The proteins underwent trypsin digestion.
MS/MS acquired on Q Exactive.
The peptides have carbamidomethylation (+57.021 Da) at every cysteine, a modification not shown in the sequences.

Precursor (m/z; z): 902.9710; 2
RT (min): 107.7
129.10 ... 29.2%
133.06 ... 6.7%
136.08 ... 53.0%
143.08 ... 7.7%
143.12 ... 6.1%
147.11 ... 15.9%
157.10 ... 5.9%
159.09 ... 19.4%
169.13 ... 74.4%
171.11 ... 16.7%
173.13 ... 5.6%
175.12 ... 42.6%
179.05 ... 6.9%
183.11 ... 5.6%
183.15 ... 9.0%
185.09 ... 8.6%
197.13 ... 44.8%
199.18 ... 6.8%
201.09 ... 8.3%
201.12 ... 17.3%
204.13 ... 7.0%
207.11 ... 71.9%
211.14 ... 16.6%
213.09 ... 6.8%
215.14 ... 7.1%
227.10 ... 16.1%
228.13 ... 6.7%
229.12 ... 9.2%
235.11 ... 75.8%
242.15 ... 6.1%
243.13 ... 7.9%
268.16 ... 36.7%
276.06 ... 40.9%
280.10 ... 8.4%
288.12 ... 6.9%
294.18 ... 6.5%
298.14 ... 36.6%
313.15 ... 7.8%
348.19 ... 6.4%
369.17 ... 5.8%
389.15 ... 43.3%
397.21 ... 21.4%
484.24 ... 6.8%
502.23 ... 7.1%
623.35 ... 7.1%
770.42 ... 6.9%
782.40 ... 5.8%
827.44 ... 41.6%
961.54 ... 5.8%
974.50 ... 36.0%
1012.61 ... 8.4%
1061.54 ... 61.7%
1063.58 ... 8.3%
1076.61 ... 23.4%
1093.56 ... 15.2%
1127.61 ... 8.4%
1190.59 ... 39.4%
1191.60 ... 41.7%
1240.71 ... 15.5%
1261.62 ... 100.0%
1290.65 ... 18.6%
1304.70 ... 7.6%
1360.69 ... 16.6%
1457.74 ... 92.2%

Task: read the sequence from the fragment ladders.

The precursor ion at m/z 902.9710 carries charge 2+, so its neutral mass is 1803.927 Da.

With water plus a proton (19.018) as the starting point, the y ladder from the C-terminus reads:
y1 175.12: +156.10 = R
y 623.35: +448.23 = a gap, not read here
y 770.42: +147.07 = F
y 827.44: +57.02 = G
y 974.50: +147.06 = F
y 1061.54: +87.04 = S
y 1190.59: +129.05 = E
y 1261.62: +71.03 = A
y 1360.69: +99.07 = V
y 1457.74: +97.05 = P
What is left from the last y ion to MH+: 347.19 = a gap, not read here

Take a proton (1.007) as the start and read the b series from the N-terminus:
b2 235.11: +234.10 = a gap that could be A + Y, or F + S, or H + P
b3 348.19: +113.08 = L/I

Reading, N- to C-terminus: (234.10 Da)LPVAESFGF(448.23 Da)R (unresolved stretches are given as masses). L stands for leucine or isoleucine, which have the same mass.

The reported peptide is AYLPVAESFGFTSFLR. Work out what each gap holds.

AY weighs 234.100, for the gap of 234.10.
TSFL weighs 448.232, for the gap of 448.23.
Peptide mass: 1803.920 Da (calculated).

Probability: 0.90
Peak labels: {"y(11)": 1261.62, "y(13)": 1457.74, "b(2)": 235.11, "internal PV-CO": 169.13, "a(2)": 207.11, "y(9)": 1061.54, "imm Y": 136.08, "internal PV": 197.13, "y(1)": 175.12, "y(10) isotope": 1191.60, "y(7)": 827.44, "y(10)": 1190.59, "internal PVA": 268.16, "y(8)": 974.50, "internal PVAE": 397.21, "internal VA": 171.11, "y(12)": 1360.69, "internal LP": 211.14, "internal LP-CO": 183.15, "internal AE": 201.09, "y(5)": 623.35, "internal AES": 288.12, "y(6)": 770.42, "internal PVAES": 484.24, "b(3)": 348.19, "internal VA-CO": 143.12}